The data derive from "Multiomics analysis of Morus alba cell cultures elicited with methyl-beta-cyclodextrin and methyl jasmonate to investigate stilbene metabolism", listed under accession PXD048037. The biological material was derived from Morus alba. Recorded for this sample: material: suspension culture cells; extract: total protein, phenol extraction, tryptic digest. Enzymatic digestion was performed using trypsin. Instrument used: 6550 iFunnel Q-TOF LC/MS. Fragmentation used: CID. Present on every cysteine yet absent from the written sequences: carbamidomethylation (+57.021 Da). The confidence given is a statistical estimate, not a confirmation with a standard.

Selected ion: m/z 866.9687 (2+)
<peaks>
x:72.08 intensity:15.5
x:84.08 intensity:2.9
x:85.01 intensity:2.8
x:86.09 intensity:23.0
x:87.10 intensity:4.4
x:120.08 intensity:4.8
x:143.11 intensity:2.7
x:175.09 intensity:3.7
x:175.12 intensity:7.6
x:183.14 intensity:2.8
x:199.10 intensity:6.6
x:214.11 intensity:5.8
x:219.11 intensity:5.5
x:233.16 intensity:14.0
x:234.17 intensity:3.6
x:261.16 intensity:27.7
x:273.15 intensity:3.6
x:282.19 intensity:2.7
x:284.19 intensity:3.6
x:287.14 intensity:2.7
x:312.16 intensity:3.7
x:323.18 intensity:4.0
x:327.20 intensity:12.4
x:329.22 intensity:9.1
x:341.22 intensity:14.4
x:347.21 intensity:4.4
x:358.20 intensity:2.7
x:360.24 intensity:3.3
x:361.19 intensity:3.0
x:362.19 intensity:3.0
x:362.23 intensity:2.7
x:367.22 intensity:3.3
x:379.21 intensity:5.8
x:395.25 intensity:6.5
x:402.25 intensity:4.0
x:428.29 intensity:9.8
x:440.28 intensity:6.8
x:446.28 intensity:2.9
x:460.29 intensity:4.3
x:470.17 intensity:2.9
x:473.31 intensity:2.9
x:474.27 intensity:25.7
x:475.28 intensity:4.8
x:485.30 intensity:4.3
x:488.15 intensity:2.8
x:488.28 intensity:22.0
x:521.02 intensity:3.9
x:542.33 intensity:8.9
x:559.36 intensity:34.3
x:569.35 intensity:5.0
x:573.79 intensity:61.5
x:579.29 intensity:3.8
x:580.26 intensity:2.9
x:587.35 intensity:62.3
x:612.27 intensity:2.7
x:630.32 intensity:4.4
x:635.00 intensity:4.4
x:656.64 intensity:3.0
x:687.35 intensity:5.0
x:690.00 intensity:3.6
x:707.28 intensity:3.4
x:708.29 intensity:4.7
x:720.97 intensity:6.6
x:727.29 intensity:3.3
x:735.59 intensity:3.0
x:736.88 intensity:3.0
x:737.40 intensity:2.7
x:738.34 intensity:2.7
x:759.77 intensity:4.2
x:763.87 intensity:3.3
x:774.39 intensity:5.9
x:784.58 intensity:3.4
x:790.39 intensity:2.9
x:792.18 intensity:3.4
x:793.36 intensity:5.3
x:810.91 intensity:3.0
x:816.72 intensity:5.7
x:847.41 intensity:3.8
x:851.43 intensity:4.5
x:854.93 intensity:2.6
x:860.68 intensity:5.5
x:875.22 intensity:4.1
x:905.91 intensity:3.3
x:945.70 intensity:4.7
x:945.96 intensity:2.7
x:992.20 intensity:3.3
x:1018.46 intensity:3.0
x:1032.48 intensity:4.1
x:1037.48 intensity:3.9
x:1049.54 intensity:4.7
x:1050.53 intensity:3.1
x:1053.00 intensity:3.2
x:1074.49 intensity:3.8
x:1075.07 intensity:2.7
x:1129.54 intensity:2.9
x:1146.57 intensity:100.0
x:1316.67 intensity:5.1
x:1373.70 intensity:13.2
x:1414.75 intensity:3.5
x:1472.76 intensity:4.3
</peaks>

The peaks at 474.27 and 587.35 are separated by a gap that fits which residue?
With a residue mass of 113.08, leucine or isoleucine (L/I) matches the gap of 113.08.

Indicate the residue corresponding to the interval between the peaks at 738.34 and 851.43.
Peak-to-peak difference 113.09; matches leucine or isoleucine (L/I), residue mass 113.08.

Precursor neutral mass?
Subtract 1.00728 from the m/z and multiply the result by 2: 1731.923 Da.

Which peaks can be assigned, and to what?
1146.57: y10, 587.35: b6, 573.79: y10++, 559.36: a6, 261.16: b2, 474.27: b5, 86.09: imm. L/I, 72.08: imm. V, 233.16: a2, 1373.70: y13, 175.12: y1, 379.21: y3, 1316.67: y12, 569.35: b6-H2O, 687.35: y13++, 1049.54: y9, 851.43: y7, 630.32: y11++, 1472.76: y14, 1032.48: y9-NH3, 362.19: y3-NH3, 736.88: y14++, 1129.54: y10-NH3, 738.34: y6

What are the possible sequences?
IFVGGLPPTLTEEGFR
Probability correct: 0.99

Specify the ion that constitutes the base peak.
Ion y10 is the peak at m/z 1146.57: the last 10 residues (PPTLTEEGFR), charge 1+.

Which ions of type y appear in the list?
y1, y3, y6, y7, y9, y10, y11, y12, y13 and y14.

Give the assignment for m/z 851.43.
m/z 851.43 corresponds to y7, i.e. the last 7 residues (LTEEGFR), charge 1+.

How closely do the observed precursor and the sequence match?
Computed m/z 866.9671, giving +1.9 ppm error.